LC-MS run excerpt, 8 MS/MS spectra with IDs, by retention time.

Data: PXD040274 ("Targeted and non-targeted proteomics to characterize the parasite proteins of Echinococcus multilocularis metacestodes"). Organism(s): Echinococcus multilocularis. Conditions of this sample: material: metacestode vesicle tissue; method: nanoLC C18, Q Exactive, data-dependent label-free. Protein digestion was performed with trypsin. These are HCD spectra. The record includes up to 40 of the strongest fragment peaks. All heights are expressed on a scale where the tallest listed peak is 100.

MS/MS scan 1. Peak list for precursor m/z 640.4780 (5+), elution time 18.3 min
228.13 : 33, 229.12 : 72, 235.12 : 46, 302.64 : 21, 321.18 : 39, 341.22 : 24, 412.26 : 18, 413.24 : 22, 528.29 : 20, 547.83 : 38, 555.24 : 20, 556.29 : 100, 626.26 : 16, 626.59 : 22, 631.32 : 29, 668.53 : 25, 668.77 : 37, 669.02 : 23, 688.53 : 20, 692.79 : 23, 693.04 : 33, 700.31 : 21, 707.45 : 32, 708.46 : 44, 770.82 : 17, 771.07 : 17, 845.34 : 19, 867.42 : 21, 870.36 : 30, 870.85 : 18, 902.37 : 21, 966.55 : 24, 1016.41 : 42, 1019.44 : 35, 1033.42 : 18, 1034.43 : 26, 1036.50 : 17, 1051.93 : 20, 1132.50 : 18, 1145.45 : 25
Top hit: VEISPHSNTEPEHGEEAAHENSDTYDSSK with an M+2 precursor
Conf.: 0.85
Not ruled out: none of these [0.15]
Identified fragments: 321.18 (y3) | 700.31 (y6) | 902.37 (y8) | 1016.41 (y9) | 1145.45 (y10) | 870.36 (y16(2+)) | 626.26 (y17(3+)) | 1051.93 (y19(2+)) | 845.34 (y23(3+)) | 229.12 (b2) | 668.77 (y12-NH3(2+)) | 626.59 (y17(3+) M+1)

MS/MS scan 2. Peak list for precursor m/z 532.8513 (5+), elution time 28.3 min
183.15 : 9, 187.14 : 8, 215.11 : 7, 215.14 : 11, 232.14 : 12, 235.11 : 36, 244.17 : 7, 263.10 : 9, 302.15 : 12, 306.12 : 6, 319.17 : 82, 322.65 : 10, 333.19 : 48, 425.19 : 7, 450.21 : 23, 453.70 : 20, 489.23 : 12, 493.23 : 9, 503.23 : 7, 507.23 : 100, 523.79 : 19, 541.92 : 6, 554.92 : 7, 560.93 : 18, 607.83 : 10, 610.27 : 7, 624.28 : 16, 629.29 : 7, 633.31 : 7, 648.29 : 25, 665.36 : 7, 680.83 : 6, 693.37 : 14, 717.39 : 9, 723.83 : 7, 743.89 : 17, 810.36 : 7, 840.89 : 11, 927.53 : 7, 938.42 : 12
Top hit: DFPHGTGHGVGANLC(cam)VHEGPIGMSGR with an M+1 precursor
Conf.: 0.99
Identified fragments: 232.14 (y2) | 319.17 (y3) | 450.21 (y4) | 507.23 (y5) | 263.10 (b2) | 425.19 (b8(2+)) | 453.70 (b9(2+)) | 503.23 (b10(2+)) | 624.28 (b13(2+)) | 680.83 (b14(2+)) | 629.29 (b18(3+)) | 648.29 (b19(3+)) | 215.11 (y2-NH3) | 302.15 (y3-NH3) | 489.23 (y5-H2O) | 235.11 (a2)

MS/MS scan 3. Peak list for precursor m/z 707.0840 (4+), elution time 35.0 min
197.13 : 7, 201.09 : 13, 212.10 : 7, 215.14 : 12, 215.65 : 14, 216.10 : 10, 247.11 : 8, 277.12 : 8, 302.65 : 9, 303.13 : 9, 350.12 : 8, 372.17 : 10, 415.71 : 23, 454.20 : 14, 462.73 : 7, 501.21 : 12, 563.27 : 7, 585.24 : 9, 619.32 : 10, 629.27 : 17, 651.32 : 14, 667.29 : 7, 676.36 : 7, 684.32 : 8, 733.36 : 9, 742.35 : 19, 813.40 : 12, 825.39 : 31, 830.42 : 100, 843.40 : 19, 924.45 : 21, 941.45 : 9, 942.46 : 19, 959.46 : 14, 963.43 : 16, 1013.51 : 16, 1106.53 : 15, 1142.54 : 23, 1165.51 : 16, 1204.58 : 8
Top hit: AYHEQLTVAEITNSC(cam)FEPNNQMVK with an M+2 precursor
Conf.: 0.98
Identified fragments: 619.32 (y5) | 733.36 (y6) | 830.42 (y7) | 415.71 (y7(2+)) | 959.46 (y8) | 1106.53 (y9) | 372.17 (b3) | 501.21 (b4) | 629.27 (b5) | 742.35 (b6) | 843.40 (b7) | 942.46 (b8) | 1013.51 (b9) | 1142.54 (b10) | 813.40 (y7-NH3) | 941.45 (y8-H2O) | 825.39 (b7-H2O) | 924.45 (b8-H2O) | 462.73 (b8-H2O(2+)) | 197.13 (internal-LT-H2O) | 201.09 (internal-AE) | 212.10 (internal-PN) | 215.14 (internal-LT) | 216.10 (internal-TN) | 277.12 (internal-FE) | 303.13 (internal-TNS) | 454.20 (internal-PNNQ) | 585.24 (internal-PNNQM) | 684.32 (internal-PNNQMV)

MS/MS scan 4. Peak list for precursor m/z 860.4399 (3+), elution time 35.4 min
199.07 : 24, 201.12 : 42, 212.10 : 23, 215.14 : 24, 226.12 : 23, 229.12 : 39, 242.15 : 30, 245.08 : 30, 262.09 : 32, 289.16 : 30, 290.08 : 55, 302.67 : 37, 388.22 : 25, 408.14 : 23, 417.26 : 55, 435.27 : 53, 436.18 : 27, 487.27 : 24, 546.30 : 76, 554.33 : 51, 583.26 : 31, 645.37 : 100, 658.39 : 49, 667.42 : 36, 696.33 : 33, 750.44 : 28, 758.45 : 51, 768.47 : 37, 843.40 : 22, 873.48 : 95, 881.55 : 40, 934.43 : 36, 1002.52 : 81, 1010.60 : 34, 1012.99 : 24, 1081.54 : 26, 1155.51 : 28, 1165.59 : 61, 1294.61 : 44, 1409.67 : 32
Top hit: KTGPAVLTIESADEYEDIVEKNR with an M+2 precursor
Conf.: 0.99
Identified fragments: 289.16 (y2) | 417.26 (y3) | 546.30 (y4) | 645.37 (y5) | 758.45 (y6) | 873.48 (y7) | 1002.52 (y8) | 1165.59 (y9) | 1294.61 (y10) | 1409.67 (y11) | 554.33 (b6) | 667.42 (b7) | 768.47 (b8) | 881.55 (b9) | 1010.60 (b10) | 696.33 (y11-H2O(2+)) | 750.44 (b8-H2O) | 201.12 (internal-DI-CO) | 215.14 (internal-LT) | 226.12 (internal-GPA) | 229.12 (internal-DI) | 245.08 (internal-DE) | 408.14 (internal-DEY)

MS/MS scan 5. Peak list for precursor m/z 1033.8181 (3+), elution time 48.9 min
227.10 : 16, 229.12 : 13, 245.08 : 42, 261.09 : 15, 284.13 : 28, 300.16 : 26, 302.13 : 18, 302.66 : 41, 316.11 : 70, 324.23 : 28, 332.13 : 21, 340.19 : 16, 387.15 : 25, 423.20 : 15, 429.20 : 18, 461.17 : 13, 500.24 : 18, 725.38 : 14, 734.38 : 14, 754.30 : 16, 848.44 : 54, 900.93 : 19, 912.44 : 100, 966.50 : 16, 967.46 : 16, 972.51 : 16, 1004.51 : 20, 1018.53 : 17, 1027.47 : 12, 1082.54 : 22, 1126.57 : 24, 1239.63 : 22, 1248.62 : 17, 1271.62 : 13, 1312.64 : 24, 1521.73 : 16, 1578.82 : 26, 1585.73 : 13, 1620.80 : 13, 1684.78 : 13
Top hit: AIDEAMEAEMPLIVC(cam)ITEGIPQHDM(ox)IR with an M+1 precursor
Conf.: 0.90
Identified fragments: 912.44 (y7) | 1082.54 (y9) | 1312.64 (y11) | 1585.73 (y13) | 1684.78 (y14) | 1004.51 (y17(2+)) | 300.16 (b3) | 429.20 (b4) | 500.24 (b5) | 848.44 (y7-CH4SO) | 1027.47 (parent-H2O(3+)) | 316.11 (internal-DEA) | 324.23 (internal-PLI) | 332.13 (internal-EAM)

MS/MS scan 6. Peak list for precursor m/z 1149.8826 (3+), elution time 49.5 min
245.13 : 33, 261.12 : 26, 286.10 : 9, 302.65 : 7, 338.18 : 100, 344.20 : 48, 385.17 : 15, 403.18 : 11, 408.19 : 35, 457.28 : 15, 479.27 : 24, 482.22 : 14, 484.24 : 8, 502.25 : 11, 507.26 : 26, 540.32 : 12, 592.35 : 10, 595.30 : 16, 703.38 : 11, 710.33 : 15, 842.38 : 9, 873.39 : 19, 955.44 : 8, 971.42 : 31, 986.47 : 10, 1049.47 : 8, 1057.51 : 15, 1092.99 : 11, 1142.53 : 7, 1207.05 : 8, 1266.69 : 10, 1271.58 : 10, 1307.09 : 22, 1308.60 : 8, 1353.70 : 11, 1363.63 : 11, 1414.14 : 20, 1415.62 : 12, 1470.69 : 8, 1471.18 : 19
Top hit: YPFVITIAEEVSGMPTLC(cam)RPVDEGGAGFDYR with an M+1 precursor
Conf.: 0.99
Identified fragments: 338.18 (y2) | 842.38 (y8) | 971.42 (y9) | 955.44 (y17(2+)) | 1049.47 (y19(2+)) | 1092.99 (y20(2+)) | 1142.53 (y21(2+)) | 1207.05 (y22(2+)) | 1271.58 (y23(2+)) | 1307.09 (y24(2+)) | 1363.63 (y25(2+)) | 1414.14 (y26(2+)) | 1470.69 (y27(2+)) | 261.12 (b2) | 408.19 (b3) | 507.26 (b4) | 710.33 (y6-H2O) | 703.38 (b6-H2O) | 479.27 (a4) | 245.13 (internal-PF) | 344.20 (internal-PFV) | 457.28 (internal-PFVI) | 1471.18 (y27(2+) M+1)

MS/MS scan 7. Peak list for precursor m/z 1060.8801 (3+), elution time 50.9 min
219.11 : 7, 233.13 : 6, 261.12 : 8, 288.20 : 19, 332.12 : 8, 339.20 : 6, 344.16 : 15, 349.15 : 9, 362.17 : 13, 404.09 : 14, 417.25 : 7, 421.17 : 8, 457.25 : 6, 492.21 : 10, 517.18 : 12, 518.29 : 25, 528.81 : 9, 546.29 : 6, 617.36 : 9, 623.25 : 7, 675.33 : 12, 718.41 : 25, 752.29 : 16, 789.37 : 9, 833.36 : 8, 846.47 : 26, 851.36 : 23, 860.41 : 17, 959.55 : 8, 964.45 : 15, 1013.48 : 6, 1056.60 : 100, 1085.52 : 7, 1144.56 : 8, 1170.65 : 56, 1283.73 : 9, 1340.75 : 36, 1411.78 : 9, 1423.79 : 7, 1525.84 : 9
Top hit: AFSDAMEVIP(ox)YTLAENAGLNPIQTVTELR with an M+1 precursor
Conf.: 0.90
Identified fragments: 288.20 (y2) | 417.25 (y3) | 518.29 (y4) | 617.36 (y5) | 718.41 (y6) | 846.47 (y7) | 959.55 (y8) | 1056.60 (y9) | 528.81 (y9(2+)) | 1170.65 (y10) | 1283.73 (y11) | 1340.75 (y12) | 1411.78 (y13) | 1525.84 (y14) | 219.11 (b2) | 421.17 (b4) | 492.21 (b5) | 623.25 (b6) | 752.29 (b7) | 851.36 (b8) | 964.45 (b9) | 833.36 (b8-H2O) | 339.20 (internal-PIQ)

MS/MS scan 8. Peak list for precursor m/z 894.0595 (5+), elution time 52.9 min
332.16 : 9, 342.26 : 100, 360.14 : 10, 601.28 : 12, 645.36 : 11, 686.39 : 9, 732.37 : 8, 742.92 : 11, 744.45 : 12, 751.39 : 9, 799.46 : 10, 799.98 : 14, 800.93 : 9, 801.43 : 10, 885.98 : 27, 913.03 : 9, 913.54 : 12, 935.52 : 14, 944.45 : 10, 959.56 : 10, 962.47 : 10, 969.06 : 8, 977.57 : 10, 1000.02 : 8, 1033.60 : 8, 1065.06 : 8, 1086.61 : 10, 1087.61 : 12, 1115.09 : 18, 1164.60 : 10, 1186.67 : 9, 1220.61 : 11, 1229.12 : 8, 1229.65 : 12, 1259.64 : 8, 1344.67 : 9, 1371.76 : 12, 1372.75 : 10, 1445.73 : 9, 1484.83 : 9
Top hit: SMLTWITEVSSQIVTTTEEVTEEVGLVELNEQIKDQEKK with an M+2 precursor
Conf.: 0.90
Identified fragments: 1259.64 (y10) | 1372.75 (y11) | 751.39 (y12(2+)) | 800.93 (y13(2+)) | 885.98 (y15(2+)) | 935.52 (y16(2+)) | 1000.02 (y17(2+)) | 1115.09 (y19(2+)) | 1164.60 (y20(2+)) | 1229.12 (y21(2+)) | 1344.67 (y35(3+)) | 332.16 (b3) | 732.37 (b6) | 962.47 (b8) | 1220.61 (y21-NH3(2+)) | 601.28 (b5-H2O) | 944.45 (b8-H2O) | 360.14 (internal-TEE) | 801.43 (y13(2+) M+1)